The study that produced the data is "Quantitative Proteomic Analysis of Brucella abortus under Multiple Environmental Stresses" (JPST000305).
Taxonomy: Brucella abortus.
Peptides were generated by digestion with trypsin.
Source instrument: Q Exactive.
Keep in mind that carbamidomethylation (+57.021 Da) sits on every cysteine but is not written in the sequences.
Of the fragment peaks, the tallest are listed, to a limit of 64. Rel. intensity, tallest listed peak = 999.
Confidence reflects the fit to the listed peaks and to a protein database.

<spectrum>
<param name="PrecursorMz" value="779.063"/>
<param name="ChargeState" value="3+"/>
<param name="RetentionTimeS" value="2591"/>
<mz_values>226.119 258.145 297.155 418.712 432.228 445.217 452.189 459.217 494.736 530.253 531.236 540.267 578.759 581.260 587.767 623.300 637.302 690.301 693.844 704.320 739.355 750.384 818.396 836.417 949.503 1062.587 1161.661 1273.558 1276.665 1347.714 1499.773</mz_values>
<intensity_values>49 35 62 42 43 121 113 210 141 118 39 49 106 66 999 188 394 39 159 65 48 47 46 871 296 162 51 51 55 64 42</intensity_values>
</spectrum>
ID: IGTHGDAGAHAADVILPGAAYTEK (prob. 0.90)
Mods: none | Share of listed intensity explained: 83% | Bond coverage: 9 of 23 | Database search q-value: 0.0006 | Protein: NADH-quinone oxidoreductase (nuoG, Q57DU5) | Residues: 544-567 | Termini: one end was not made by the enzyme | Stretches of unproven order: I1-H10, G18-A20, Y21-K24
Ions assigned:
540.267	y4
739.355	y7
836.417	y8
418.712	y8(2+)
949.503	y9
1062.587	y10
1161.661	y11
1347.714	y13
459.217	b10(2+)
494.736	b11(2+)
530.253	b12(2+)
587.767	b13(2+)
637.302	b14(2+)
693.844	b15(2+)
1499.773	b16
750.384	b16(2+)
258.145	y2-18
297.155	y5-18(2+)
578.759	b13-18(2+)
226.119	internal PGA